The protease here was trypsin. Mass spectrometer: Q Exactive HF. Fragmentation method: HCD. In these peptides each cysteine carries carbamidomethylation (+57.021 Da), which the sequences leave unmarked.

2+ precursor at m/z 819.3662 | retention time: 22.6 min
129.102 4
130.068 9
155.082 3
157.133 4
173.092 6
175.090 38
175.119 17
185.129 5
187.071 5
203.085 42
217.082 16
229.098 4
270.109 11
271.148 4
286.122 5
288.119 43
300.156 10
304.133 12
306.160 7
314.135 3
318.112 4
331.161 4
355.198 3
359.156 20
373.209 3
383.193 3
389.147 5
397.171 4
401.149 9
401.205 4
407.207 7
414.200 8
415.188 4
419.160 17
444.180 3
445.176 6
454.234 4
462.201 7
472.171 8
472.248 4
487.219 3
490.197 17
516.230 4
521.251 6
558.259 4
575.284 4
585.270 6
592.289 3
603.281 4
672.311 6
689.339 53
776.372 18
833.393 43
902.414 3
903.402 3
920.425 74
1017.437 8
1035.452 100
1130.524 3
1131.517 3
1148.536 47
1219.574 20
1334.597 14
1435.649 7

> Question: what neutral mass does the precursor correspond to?
1636.718 Da, obtained as 2 × (m/z − 1.00728).

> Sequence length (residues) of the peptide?
16 residues long.

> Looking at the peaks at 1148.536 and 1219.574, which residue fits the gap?
Here the gap is 71.038, a match for alanine (A) with its residue mass of 71.037.

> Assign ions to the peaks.
175.119	y(1)
306.160	y(2)
407.207	y(3)
521.251	y(4)
592.289	y(5)
689.339	y(6)
776.372	y(7)
833.393	y(8)
920.425	y(9)
1035.452	y(10)
1148.536	y(11)
1219.574	y(12)
1334.597	y(13)
1435.649	y(14)
203.085	b(2)
304.133	b(3)
419.160	b(4)
490.197	b(5)
603.281	b(6)
672.311	y(6)-NH3
902.414	y(9)-H2O
903.402	y(9)-NH3
1017.437	y(10)-H2O
1130.524	y(11)-H2O
1131.517	y(11)-NH3
286.122	b(3)-H2O
401.149	b(4)-H2O
585.270	b(6)-H2O
175.090	a(2)
462.201	a(5)
575.284	a(6)
155.082	AT-H2O internal
157.133	AL-CO internal
173.092	AT internal
185.129	AL internal
187.071	DA internal
217.082	TD internal
270.109	ATD-H2O internal
288.119	ATD internal
300.156	DAL internal
359.156	ATDA internal
401.205	TDAL internal

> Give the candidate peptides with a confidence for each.
MATDALDSGSPANTMR
How sure: 0.99

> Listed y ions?
y1, y2, y3, y4, y5, y6, y7, y8, y9, y10, y11, y12, y13 and y14.